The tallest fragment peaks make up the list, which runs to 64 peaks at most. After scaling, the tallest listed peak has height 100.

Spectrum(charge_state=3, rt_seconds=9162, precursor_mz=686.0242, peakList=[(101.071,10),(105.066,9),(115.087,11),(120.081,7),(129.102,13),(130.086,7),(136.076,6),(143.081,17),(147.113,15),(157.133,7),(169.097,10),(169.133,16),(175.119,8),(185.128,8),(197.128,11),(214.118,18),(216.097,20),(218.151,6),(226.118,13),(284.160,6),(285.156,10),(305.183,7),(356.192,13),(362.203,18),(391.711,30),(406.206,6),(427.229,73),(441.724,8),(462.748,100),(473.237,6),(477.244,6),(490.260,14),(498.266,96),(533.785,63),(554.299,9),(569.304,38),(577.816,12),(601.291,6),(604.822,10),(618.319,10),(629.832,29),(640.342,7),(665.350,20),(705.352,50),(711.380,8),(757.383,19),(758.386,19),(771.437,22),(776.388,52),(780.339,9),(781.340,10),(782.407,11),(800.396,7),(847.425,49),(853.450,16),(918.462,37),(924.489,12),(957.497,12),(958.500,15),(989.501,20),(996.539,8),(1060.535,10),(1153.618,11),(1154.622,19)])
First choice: LAQQQAAAAAAAAAAASQQGSAK at M+1 (probable)
Calculated mass: 2054.0505 Da; Explained intensity: 40%; Cleavages seen: 19 of 22; Observed mass: 2055.051 Da (M+1 peak); Order not fixed by the main ion series: L1-A2
Identified fragments: 101.07: imm(Q), 129.10: y1-H2O, 130.09: y1-NH3, 147.11: y1, 157.13: a2, 185.13: b2, 214.12: int. AAA, 216.10: int. GSA, 218.15: y2, 285.16: int. AAAA, 305.18: y3, 362.20: y4, 473.24: y5-NH3, 490.26: y5, 569.30: b5, 601.29: y6-NH3, 618.32: y6, 640.34: b6, 705.35: y7, 711.38: b7, 776.39: y8, 782.41: b8, 847.43: y9, 853.45: b9, 918.46: y10, 924.49: b10, 989.50: y11, 1060.54: y12

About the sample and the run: Source species: Homo sapiens. The sample: material: cell line; strain: TYKNUCP. Proteolysis: trypsin. Method used for fragmentation: HCD.